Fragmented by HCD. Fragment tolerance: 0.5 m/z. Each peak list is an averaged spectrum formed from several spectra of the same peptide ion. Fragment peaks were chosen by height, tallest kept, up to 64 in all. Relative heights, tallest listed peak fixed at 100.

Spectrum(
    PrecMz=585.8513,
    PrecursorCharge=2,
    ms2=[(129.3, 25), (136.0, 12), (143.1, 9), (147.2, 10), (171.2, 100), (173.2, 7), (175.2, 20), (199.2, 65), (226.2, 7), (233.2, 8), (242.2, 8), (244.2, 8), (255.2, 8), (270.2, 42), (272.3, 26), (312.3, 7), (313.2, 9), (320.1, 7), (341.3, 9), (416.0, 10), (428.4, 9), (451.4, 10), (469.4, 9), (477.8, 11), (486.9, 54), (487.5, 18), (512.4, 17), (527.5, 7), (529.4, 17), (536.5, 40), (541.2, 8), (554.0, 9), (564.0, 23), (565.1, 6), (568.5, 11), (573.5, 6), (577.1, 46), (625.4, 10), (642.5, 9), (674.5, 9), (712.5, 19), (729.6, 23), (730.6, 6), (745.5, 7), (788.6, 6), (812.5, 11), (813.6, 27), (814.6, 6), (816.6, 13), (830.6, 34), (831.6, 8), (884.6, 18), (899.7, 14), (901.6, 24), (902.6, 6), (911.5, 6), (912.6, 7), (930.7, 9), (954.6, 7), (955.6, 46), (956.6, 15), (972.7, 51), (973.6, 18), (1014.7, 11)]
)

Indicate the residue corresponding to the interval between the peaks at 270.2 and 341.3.
The gap amounts to 71.1; the matching residue is alanine (A) at residue mass 71.0.

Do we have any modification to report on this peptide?
None to report.

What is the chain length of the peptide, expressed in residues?
11 residues in total.

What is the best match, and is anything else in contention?
VVAATSITRPR
Match confidence: 0.99

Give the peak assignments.
171.2 = a2 | 175.2 = y1 | 199.2 = b2 | 242.2 = a3 | 255.2 = y2-17 | 270.2 = b3 | 272.3 = y2 | 341.3 = b4 | 416.0 = y7^2+ | 428.4 = y3 | 451.4 = y8^2+ | 486.9 = y9^2+ | 512.4 = y4-17 | 527.5 = y10-18^2+ | 529.4 = y4 | 536.5 = y10^2+ | 577.1 = parent-18^2+ | 642.5 = y5 or b7 | 712.5 = y6-17 | 729.6 = y6 | 730.6 = y6 iso1 | 812.5 = y7-18 | 813.6 = y7-17 | 814.6 = y7-17 iso1 | 830.6 = y7 | 831.6 = y7 iso1 | 884.6 = y8-17 | 899.7 = b9 | 901.6 = y8 | 902.6 = y8 iso1 | 954.6 = y9-18 | 955.6 = y9-17 | 956.6 = y9-17 iso1 | 972.7 = y9 | 973.6 = y9 iso1